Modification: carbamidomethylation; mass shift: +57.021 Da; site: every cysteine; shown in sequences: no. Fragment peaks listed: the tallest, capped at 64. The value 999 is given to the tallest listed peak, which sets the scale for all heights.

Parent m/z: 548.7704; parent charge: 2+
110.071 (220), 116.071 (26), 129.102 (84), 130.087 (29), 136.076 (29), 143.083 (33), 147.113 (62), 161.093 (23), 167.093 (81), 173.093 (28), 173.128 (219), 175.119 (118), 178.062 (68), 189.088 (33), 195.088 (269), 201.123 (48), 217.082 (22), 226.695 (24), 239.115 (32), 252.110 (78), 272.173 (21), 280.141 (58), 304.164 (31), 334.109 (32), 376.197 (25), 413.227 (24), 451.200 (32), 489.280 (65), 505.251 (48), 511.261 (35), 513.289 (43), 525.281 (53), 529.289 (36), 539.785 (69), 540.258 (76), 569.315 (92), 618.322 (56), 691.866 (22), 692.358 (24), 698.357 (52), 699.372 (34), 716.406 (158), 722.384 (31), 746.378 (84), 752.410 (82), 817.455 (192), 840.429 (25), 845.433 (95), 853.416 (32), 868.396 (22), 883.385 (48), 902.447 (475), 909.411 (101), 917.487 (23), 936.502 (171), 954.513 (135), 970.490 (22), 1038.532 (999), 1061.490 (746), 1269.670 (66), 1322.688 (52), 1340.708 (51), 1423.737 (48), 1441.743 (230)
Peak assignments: y1+ +R 175.119 | y2+ +P 272.173 | y7+ 845.433 | y8+ +G 902.447 | b2+ +GH 195.088 | b3+ +G 252.110 | y9-H2O++ 511.261 | a2+ 167.093 | p-NH3++ 540.258 | imm. H 110.071
Putative IDs: {"GHGKAQMDPR": "fairly high, 90%"}
Molecular formula: C44H73N17O14S; Calculated monoisotopic mass: 1095.5244 Da; Explained intensity: 23%; Backbone bonds with an ion: 4 of 9; Observed mass: 1095.526 Da; Order not fixed by the main ion series: G1-H2, K4-D8

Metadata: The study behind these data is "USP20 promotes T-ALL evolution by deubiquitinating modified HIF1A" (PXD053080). Species: Homo sapiens. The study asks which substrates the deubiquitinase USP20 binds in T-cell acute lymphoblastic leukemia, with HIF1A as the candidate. Proteins were cut into peptides with trypsin. Acquisition was done on Orbitrap Exploris 480. Note that fragments of known charge are reported as if singly charged.